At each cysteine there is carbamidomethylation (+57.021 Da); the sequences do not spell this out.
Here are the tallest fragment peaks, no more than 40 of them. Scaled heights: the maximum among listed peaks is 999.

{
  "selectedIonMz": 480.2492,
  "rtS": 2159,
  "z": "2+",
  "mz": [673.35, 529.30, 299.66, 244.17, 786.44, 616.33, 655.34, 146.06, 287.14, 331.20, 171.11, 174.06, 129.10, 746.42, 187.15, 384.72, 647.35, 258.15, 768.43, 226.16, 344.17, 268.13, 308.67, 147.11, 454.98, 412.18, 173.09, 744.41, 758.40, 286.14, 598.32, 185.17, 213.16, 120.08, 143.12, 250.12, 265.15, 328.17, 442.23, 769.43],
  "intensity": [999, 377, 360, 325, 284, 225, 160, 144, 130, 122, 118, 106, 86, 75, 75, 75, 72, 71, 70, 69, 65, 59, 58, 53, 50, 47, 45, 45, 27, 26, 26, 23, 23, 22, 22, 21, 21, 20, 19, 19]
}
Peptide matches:
1) (ac)-MLGSPTSPK (firm, 99%)
PTMs: acetylation on the N-terminus; Molecular formula: C41H70N10O14S; Calculated mass: 958.4794 Da; Precursor error: +4.7 ppm; Matched intensity: 88%; Protein match: Nucleoporin NUP35 (NUP35, Q8NFH5); Observed mass: 958.484 Da; Residues whose order the peaks leave open: P5-T6
Marked peaks:
129.10 y1-18
143.12 int(LG-28)
146.06 a1
147.11 y1
171.11 int(LG)
174.06 b1
226.16 y2-18
244.17 y2
258.15 int(LGS)
265.15 y5^2+
268.13 int(SPT-18)
286.14 int(SPT)
287.14 b2
299.66 y6-18^2+
308.67 y6^2+
328.17 y7-18^2+
331.20 y3
344.17 b3
384.72 y8-18^2+
529.30 y5
598.32 y6-18
616.33 y6
655.34 y7-18
673.35 y7
768.43 y8-18
786.44 y8

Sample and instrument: The sample was obtained from Homo sapiens. Dissociation method: HCD.